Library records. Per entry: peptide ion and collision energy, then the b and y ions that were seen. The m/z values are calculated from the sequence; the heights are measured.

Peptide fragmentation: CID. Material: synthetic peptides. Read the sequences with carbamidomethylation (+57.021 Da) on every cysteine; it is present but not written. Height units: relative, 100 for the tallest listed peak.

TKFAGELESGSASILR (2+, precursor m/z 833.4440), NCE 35
<peaks>
288.203 <4> y2,
377.218 <14> b3,
401.287 <6> y3,
448.255 <15> b4,
460.246 <4> y9²⁺,
482.243 <3> b9²⁺,
488.319 <14> y4,
505.277 <5> b5,
554.269 <1> b11²⁺,
559.356 <31> y5,
581.309 <1> y11²⁺,
589.788 <6> b12²⁺,
609.820 <3> y12²⁺,
633.304 <3> b13²⁺,
634.320 <27> b6,
645.338 <10> y13²⁺,
646.388 <20> y6,
703.410 <48> y7,
718.873 <17> y14²⁺,
746.388 <5> b15²⁺,
747.404 <40> b7,
782.920 <19> y15²⁺,
790.442 <100> y8,
876.446 <35> b8,
919.484 <93> y9,
963.478 <21> b9,
1020.500 <8> b10,
1032.568 <87> y10,
1107.532 <8> b11,
1161.611 <27> y11,
1178.569 <18> b12,
1218.632 <89> y12,
1265.601 <4> b13,
1289.670 <72> y13,
1378.685 <6> b14,
1436.738 <74> y14,
1491.769 <13> b15
</peaks>

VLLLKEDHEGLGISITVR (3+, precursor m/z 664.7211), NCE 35
<peaks>
213.160 <15> b2,
274.187 <6> y2,
284.215 <3> b5²⁺,
288.179 <2> y5²⁺,
326.244 <28> b3,
344.721 <1> y6²⁺,
373.232 <4> y7²⁺,
375.235 <10> y3,
406.250 <2> b7²⁺,
439.328 <18> b4,
458.285 <2> y9²⁺,
474.779 <20> b8²⁺,
488.319 <27> y4,
522.806 <12> y10²⁺,
539.301 <46> b9²⁺,
567.811 <29> b10²⁺,
575.351 <88> y5,
591.336 <17> y11²⁺,
624.353 <63> b11²⁺,
648.849 <30> y12²⁺,
652.864 <71> b12²⁺,
688.435 <33> y6,
696.465 <15> b6,
709.406 <33> b13²⁺,
713.370 <18> y13²⁺,
745.457 <92> y7,
752.922 <15> b14²⁺,
777.418 <37> y14²⁺,
809.464 <21> b15²⁺,
811.492 <9> b7,
833.960 <56> y15²⁺,
858.541 <23> y8,
890.502 <100> y16²⁺,
909.522 <9> b17²⁺,
915.562 <45> y9,
947.044 <9> y17²⁺,
948.551 <16> b8,
1044.605 <14> y10,
1077.594 <2> b9,
1134.615 <1> b10,
1181.664 <7> y11,
1247.699 <1> b11,
1304.721 <1> b12,
1417.805 <1> b13,
1425.733 <1> y13
</peaks>

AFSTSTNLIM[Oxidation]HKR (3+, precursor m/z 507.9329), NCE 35
<peaks>
175.119 <1> y1,
219.113 <10> b2,
294.158 <1> y4²⁺,
303.214 <1> y2,
306.145 <2> b3,
350.700 <1> y5²⁺,
407.193 <1> b4,
407.242 <1> y6²⁺,
440.273 <1> y3,
464.263 <1> y7²⁺,
494.225 <1> b5,
514.787 <1> y8²⁺,
558.303 <7> y9²⁺,
587.308 <1> y4,
595.272 <1> b6,
608.827 <8> y10²⁺,
610.292 <1> b11²⁺,
652.343 <100> y11²⁺,
674.340 <1> b12²⁺,
700.392 <1> y5,
709.315 <1> b7,
725.877 <2> y12²⁺,
935.483 <1> b9,
1082.519 <1> b10
</peaks>

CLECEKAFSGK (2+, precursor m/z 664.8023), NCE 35
<peaks>
204.134 <6> y2,
255.140 <1> y5²⁺,
274.122 <28> b2,
291.166 <27> y3,
319.187 <1> y6²⁺,
403.165 <40> b3,
438.235 <32> y4,
463.724 <11> y8²⁺,
509.272 <48> y5,
519.723 <12> b8²⁺,
528.245 <23> y9²⁺,
563.195 <9> b4,
563.239 <9> b9²⁺,
584.787 <20> y10²⁺,
591.750 <12> b10²⁺,
637.367 <65> y6,
692.238 <18> b5,
766.409 <26> y7,
820.333 <8> b6,
891.370 <21> b7,
926.440 <81> y8,
1038.438 <48> b8,
1055.483 <100> y9,
1125.470 <21> b9,
1168.567 <3> y10,
1182.492 <13> b10
</peaks>

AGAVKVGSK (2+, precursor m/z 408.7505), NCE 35
<peaks>
129.066 <15> b2,
147.113 <8> y1,
200.103 <24> b3,
214.137 <1> b5²⁺,
234.145 <4> y2,
291.166 <13> y3,
292.182 <2> b7²⁺,
299.171 <10> b4,
309.203 <9> y6²⁺,
335.698 <7> b8²⁺,
344.721 <69> y7²⁺,
373.232 <100> y8²⁺,
390.235 <52> y4,
427.266 <3> b5,
518.330 <61> y5,
526.335 <11> b6,
583.356 <7> b7,
617.398 <37> y6,
670.388 <19> b8,
688.435 <25> y7,
745.457 <7> y8
</peaks>

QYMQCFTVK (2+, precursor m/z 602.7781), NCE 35
<peaks>
246.181 <9> y2,
292.129 <9> b2,
327.668 <1> y5²⁺,
347.229 <31> y3,
391.697 <16> y6²⁺,
423.170 <14> b3,
457.217 <51> y7²⁺,
494.297 <31> y4,
538.749 <3> y8²⁺,
551.228 <7> b4,
654.328 <100> y5,
711.259 <1> b5,
782.387 <58> y6,
858.327 <1> b6,
913.427 <38> y7,
959.375 <2> b7,
1058.443 <3> b8,
1076.490 <1> y8
</peaks>

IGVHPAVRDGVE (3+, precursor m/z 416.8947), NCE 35
<peaks>
148.060 <7> y1,
171.113 <1> b2,
204.124 <1> b4²⁺,
247.129 <1> y2,
270.181 <2> b3,
288.143 <3> y5²⁺,
288.169 <3> b6²⁺,
304.150 <1> y3,
337.677 <1> y6²⁺,
337.703 <1> b7²⁺,
373.196 <1> y7²⁺,
407.240 <4> b4,
421.722 <1> y8²⁺,
473.267 <1> b9²⁺,
490.251 <3> y9²⁺,
501.778 <2> b10²⁺,
504.293 <1> b5,
539.786 <7> y10²⁺,
551.312 <21> b11²⁺,
568.296 <100> y11²⁺,
575.278 <1> y5,
575.330 <1> b6,
674.347 <2> y6,
674.398 <2> b7,
745.384 <1> y7,
842.437 <4> y8,
979.496 <1> y9,
1002.548 <1> b10
</peaks>

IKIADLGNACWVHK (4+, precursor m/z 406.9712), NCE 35
<peaks>
128.418 <1> y3³⁺,
147.113 <2> y1,
178.139 <1> b3²⁺,
190.445 <1> y4³⁺,
192.124 <1> y3²⁺,
213.657 <1> b4²⁺,
242.186 <3> b2,
267.467 <1> y6³⁺,
271.171 <12> b5²⁺,
284.172 <3> y2,
285.163 <2> y4²⁺,
305.482 <11> y7³⁺,
324.489 <1> y8³⁺,
355.270 <2> b3,
356.224 <3> b7²⁺,
362.183 <20> y9³⁺,
365.179 <4> y5²⁺,
383.240 <4> y3,
400.526 <10> y10³⁺,
400.697 <10> y6²⁺,
413.245 <2> b8²⁺,
424.205 <1> y11³⁺,
426.307 <3> b4,
448.764 <4> b9²⁺,
457.719 <30> y7²⁺,
461.899 <6> y12³⁺,
486.229 <100> y8²⁺,
493.591 <5> b13³⁺,
528.779 <1> b10²⁺,
541.334 <21> b5,
542.771 <26> y9²⁺,
569.319 <8> y4,
600.285 <11> y10²⁺,
621.819 <1> b11²⁺,
635.803 <2> y11²⁺,
654.419 <3> b6,
671.353 <1> b12²⁺,
692.346 <3> y12²⁺,
711.440 <1> b7,
729.350 <2> y5,
756.393 <1> y13²⁺,
800.387 <1> y6,
825.483 <2> b8,
896.520 <1> b9,
914.430 <1> y7,
971.452 <1> y8,
1056.551 <1> b10
</peaks>